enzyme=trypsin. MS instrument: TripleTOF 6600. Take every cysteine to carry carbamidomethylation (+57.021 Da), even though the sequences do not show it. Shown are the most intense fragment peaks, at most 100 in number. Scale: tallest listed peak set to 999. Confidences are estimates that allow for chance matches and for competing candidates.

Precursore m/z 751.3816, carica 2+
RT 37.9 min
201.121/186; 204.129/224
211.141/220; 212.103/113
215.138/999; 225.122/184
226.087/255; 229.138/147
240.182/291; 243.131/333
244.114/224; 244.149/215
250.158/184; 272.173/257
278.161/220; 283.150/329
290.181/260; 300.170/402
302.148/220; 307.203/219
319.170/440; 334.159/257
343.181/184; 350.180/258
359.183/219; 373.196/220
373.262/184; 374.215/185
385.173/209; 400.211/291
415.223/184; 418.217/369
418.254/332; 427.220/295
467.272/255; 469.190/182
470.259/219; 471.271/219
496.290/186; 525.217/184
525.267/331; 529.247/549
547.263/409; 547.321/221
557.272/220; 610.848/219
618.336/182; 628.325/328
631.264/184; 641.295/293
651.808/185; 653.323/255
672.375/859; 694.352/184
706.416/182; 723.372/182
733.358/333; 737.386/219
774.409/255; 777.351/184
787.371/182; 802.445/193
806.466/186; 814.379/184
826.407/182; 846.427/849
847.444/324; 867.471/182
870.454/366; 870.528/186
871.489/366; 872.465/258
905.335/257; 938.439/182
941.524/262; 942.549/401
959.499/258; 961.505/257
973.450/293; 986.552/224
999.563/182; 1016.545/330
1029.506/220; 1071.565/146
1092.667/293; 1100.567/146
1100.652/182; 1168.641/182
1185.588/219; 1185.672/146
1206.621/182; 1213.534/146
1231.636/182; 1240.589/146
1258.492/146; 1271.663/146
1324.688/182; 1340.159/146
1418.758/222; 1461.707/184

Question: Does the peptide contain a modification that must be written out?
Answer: No.

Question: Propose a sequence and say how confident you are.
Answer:
1. EIENGILWEVDGK [high, 99%]

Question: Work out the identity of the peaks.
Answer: 204.129 (y2), 215.138 (a2), 225.122 (b2-H2O), 243.131 (b2), 319.170 (y3), 400.211 (y4-H2O), 415.223 (y7-NH3 2+), 418.217 (y4), 469.190 (b4-NH3), 471.271 (y8-H2O 2+), 525.217 (b5-H2O), 529.247 (y5-H2O), 547.263 (y5), 557.272 (y10-NH3 2+), 733.358 (y6), 846.427 (y7), 847.444 (y7 isotope), 938.439 (b8-NH3), 941.524 (y8-H2O), 959.499 (y8), 1016.545 (y9)

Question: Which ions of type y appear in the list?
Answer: y2, y3, y4, y5, y6, y7, y8 and y9.

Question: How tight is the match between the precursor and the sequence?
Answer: Error +1.7 ppm vs. calculated m/z 751.3803.